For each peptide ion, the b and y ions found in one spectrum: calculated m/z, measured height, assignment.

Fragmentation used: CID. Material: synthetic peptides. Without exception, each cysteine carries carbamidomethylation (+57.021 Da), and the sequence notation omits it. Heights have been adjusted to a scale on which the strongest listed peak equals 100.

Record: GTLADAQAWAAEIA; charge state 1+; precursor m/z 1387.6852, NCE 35
458.225 1 b_5
529.262 1 b_6
657.320 2 b_7
660.335 1 y_6
728.357 6 b_8
731.372 2 y_7
859.431 1 y_8
914.437 15 b_9
930.468 1 y_9
985.474 13 b_10
1045.495 1 y_10
1056.511 18 b_11
1116.532 1 y_11
1185.553 45 b_12
1229.616 1 y_12
1298.638 100 b_13
1330.664 2 y_13

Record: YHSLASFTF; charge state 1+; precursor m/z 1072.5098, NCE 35
301.130 2 b_2
388.162 5 b_3
414.202 2 y_3
501.234 8 y_4
501.246 8 b_4
572.271 40 y_5
572.283 40 b_5
659.315 25 b_6
685.356 6 y_6
772.388 11 y_7
806.383 98 b_7
907.431 100 b_8
909.446 6 y_8

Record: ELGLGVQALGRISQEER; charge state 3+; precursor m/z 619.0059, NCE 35
175.119 1 y_1
217.106 1 y_3^2
243.134 1 b_2
281.135 1 y_4^2
300.155 1 b_3
304.162 1 y_2
324.651 1 y_5^2
381.193 1 y_6^2
413.239 1 b_4
433.204 1 y_3
459.244 2 y_7^2
470.261 1 b_5
487.754 11 y_8^2
544.296 6 y_9^2
547.819 1 b_11^2
561.263 3 y_4
569.329 1 b_6
579.815 7 y_10^2
604.362 2 b_12^2
643.844 38 y_11^2
648.295 8 y_5
693.378 13 y_12^2
697.388 1 b_7
711.907 1 b_14^2
721.889 100 y_13^2
761.379 3 y_6
768.425 1 b_8
776.428 1 b_15^2
778.431 2 y_14^2
806.942 21 y_15^2
840.949 1 b_16^2
863.484 5 y_16^2
881.509 1 b_9
917.480 1 y_7
938.531 1 b_10
1094.632 1 b_11
1207.716 1 b_12

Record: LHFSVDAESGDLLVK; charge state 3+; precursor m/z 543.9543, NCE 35
180.136 1 y_3^2
199.613 1 b_3^2
243.129 1 b_4^2
246.181 12 y_2
251.150 10 b_2
292.663 1 b_5^2
294.192 1 y_5^2
322.703 1 y_6^2
350.177 6 b_6^2
359.265 6 y_3
366.219 36 y_7^2
385.695 29 b_7^2
398.219 4 b_3
430.740 12 y_8^2
450.217 94 b_8^2
466.258 13 y_9^2
472.349 6 y_4
485.251 30 b_4
522.243 7 b_10^2
523.772 5 y_10^2
573.306 1 y_11^2
579.757 4 b_11^2
584.319 12 b_5
587.376 16 y_5
616.822 1 y_12^2
644.398 74 y_6
690.356 3 y_13^2
692.841 34 b_13^2
699.346 34 b_6
731.430 100 y_7
770.383 27 b_7
860.472 11 y_8
899.426 17 b_8
931.509 1 y_9
986.458 1 b_9
1043.479 1 b_10
1046.536 1 y_10
1158.506 1 b_11
1271.590 1 b_12
1384.674 1 b_13

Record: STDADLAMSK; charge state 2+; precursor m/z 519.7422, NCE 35
147.113 1 y_1
189.087 22 b_2
234.145 15 y_2
275.157 2 y_5^2
304.114 11 b_3
365.185 18 y_3
368.189 1 y_7^2
375.151 14 b_4
425.702 6 y_8^2
436.222 20 y_4
476.226 24 y_9^2
490.178 5 b_5
549.307 9 y_5
603.262 11 b_6
664.333 33 y_6
674.299 9 b_7
735.371 26 y_7
805.340 13 b_8
850.398 100 y_8
892.372 6 b_9
951.445 1 y_9

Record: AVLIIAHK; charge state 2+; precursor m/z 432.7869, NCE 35
147.113 3 y_1
171.113 27 b_2
284.172 30 y_2
284.197 30 b_3
291.192 1 y_5^2
347.734 82 y_6^2
355.209 13 y_3
359.734 1 b_7^2
397.268 20 y_7^2
397.281 20 b_4
468.293 44 y_4
510.365 4 b_5
581.377 53 y_5
581.402 53 b_6
694.461 100 y_6
718.461 10 b_7
793.529 1 y_7

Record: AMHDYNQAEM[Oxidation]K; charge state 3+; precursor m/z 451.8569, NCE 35
147.113 3 y_1
203.085 1 b_2
212.099 1 y_3^2
228.089 1 b_4^2
247.618 5 y_4^2
294.148 15 y_2
309.621 1 b_5^2
311.647 11 y_5^2
340.144 2 b_3
366.642 24 b_6^2
368.668 4 y_6^2
423.191 67 y_3
430.671 95 b_7^2
450.200 1 y_7^2
455.171 1 b_4
466.190 20 b_8^2
494.228 100 y_4
507.713 2 y_8^2
530.711 3 b_9^2
576.243 5 y_9^2
604.229 7 b_10^2
618.234 7 b_5
622.286 15 y_5
641.763 1 y_10^2
732.277 12 b_6
736.329 1 y_6
860.336 3 b_7
899.393 1 y_7
931.373 1 b_8
1014.420 1 y_8
1060.415 1 b_9

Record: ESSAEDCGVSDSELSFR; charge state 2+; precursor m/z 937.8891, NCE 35
304.114 3 b_3
322.187 13 y_2
375.151 4 b_4
409.219 50 y_3
470.722 6 y_8^2
504.194 21 b_5
520.256 6 y_9^2
522.303 42 y_4
619.221 15 b_6
628.782 14 y_11^2
651.346 25 y_5
686.296 9 y_12^2
738.378 100 y_6
779.251 17 b_7
786.336 15 y_14^2
853.405 70 y_7
873.368 64 y_16^2
940.437 4 y_8
1022.373 25 b_10
1039.505 20 y_9
1096.527 81 y_10
1137.400 13 b_11
1224.432 3 b_12
1256.558 69 y_11
1353.475 15 b_13
1371.584 60 y_12
1466.559 28 b_14
1500.627 25 y_13
1553.591 7 b_15
1571.664 7 y_14
1700.659 9 b_16

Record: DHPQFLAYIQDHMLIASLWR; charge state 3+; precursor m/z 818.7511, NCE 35
253.093 7 b_2
281.161 1 y_4^2
313.140 1 b_5^2
350.146 1 b_3
361.198 1 y_2
373.221 1 y_6^2
405.201 1 b_7^2
474.282 1 y_3
478.204 1 b_4
495.284 1 y_8^2
543.274 1 b_9^2
561.314 3 y_4
563.813 4 y_9^2
607.304 1 b_10^2
621.327 1 y_10^2
625.273 1 b_5
632.352 6 y_5
664.817 1 b_11^2
685.356 1 y_11^2
733.347 4 b_12^2
738.357 2 b_6
741.898 3 y_12^2
745.436 6 y_6
798.867 5 b_13^2
809.394 3 b_7
823.430 1 y_13^2
855.409 4 b_14^2
858.520 10 y_7
858.948 10 y_14^2
911.951 3 b_15^2
915.490 5 y_15^2
947.469 3 b_16^2
972.457 2 b_8
989.024 7 y_16^2
989.560 13 y_8
1047.527 1 b_18^2
1053.054 4 y_17^2
1085.542 2 b_9
1101.580 100 y_18^2
1126.619 3 y_9
1140.567 1 b_19^2
1213.600 1 b_10
1241.646 2 y_10
1328.627 2 b_11
1369.704 2 y_11
1465.686 1 b_12
1482.789 1 y_12
1645.852 1 y_13
1716.889 1 y_14
1822.895 1 b_15
1829.973 1 y_15
1977.042 1 y_16
1980.964 1 b_17

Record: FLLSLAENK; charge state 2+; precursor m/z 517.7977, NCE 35
147.113 1 y_1
261.156 48 y_2
261.160 48 b_2
331.179 1 y_6^2
374.244 14 b_3
387.721 4 y_7^2
390.198 6 y_3
444.263 2 y_8^2
461.235 27 y_4
461.276 27 b_4
574.320 20 y_5
574.360 20 b_5
645.397 6 b_6
661.352 42 y_6
774.436 100 y_7
774.440 100 b_7
887.520 2 y_8
888.483 1 b_8

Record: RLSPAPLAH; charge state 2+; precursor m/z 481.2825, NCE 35
156.077 31 y_1
219.129 1 y_4^2
227.114 14 y_2
254.648 1 y_5^2
263.161 1 b_5^2
270.192 1 b_2
303.174 1 y_6^2
311.687 8 b_6^2
340.198 1 y_3
357.224 3 b_3
368.229 4 b_7^2
403.748 4 b_8^2
437.251 15 y_4
454.277 1 b_4
508.288 1 y_5
525.314 27 b_5
605.341 3 y_6
622.367 2 b_6
692.373 1 y_7
735.451 28 b_7
805.457 2 y_8
806.488 100 b_8